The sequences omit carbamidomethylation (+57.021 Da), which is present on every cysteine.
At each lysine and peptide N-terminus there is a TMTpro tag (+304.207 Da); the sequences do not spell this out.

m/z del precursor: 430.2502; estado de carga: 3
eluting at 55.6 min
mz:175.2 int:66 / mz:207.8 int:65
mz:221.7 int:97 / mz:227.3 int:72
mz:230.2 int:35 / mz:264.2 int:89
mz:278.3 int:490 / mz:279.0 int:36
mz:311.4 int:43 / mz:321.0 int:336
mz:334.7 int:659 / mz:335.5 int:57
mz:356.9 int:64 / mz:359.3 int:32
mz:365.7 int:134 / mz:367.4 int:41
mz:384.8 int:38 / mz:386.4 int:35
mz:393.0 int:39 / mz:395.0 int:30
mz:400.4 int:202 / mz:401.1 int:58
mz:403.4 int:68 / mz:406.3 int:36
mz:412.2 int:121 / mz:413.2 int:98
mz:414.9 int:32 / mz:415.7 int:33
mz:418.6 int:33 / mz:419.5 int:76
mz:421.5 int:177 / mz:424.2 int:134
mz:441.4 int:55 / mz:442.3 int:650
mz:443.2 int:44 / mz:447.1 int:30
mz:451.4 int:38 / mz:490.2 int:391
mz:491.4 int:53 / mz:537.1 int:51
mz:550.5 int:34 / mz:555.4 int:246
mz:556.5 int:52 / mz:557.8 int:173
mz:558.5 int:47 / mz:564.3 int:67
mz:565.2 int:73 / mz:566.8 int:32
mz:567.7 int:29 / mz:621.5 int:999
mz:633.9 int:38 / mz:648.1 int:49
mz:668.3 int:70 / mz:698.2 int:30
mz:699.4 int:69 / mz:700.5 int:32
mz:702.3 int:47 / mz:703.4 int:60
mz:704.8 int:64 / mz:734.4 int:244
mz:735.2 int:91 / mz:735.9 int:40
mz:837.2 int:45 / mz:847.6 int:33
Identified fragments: 175.2 -> y1, 403.4 -> y3, 490.2 -> y4, 621.5 -> y5, 311.4 -> y5^2+, 734.4 -> y6, 847.6 -> y7, 424.2 -> y7^2+, 442.3 -> b1, 221.7 -> b1^2+, 555.4 -> b2, 278.3 -> b2^2+, 334.7 -> b3^2+, 400.4 -> b4^2+, 557.8 -> b7^2+, 443.2 -> b1 M+1, 491.4 -> y4 M+1, 556.5 -> b2 M+1, 735.2 -> y6 M+1
Likeliest peptide: HLLMSIDR
Confidence: near certain
Close rivals: none in contention
Mods: only the fixed ones
Backbone bonds with an ion: 6 of 7
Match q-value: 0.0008
From protein: Small ribosomal subunit protein uS15m (Mrps15, Q9DC71)
Location: 156-163
Organism: Mus musculus
Neutral mass: 1287.729 Da
Order not fixed by the main ion series: I6-D7

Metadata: The biological source of the sample is Mus musculus. Sample details: material: liver; mixed channels: liver from 8 mouse strains (129S1/SvImJ, A/J, C57BL/6J, CAST/EiJ, NOD/ShiLtJ, NZO/HlLtJ, PWK/PhJ, WSB/EiJ). Protease used: trypsin. The instrument in this experiment was Orbitrap Eclipse; ions were fragmented by CID. Fragment masses are of low resolution, good to about 0.5 m/z.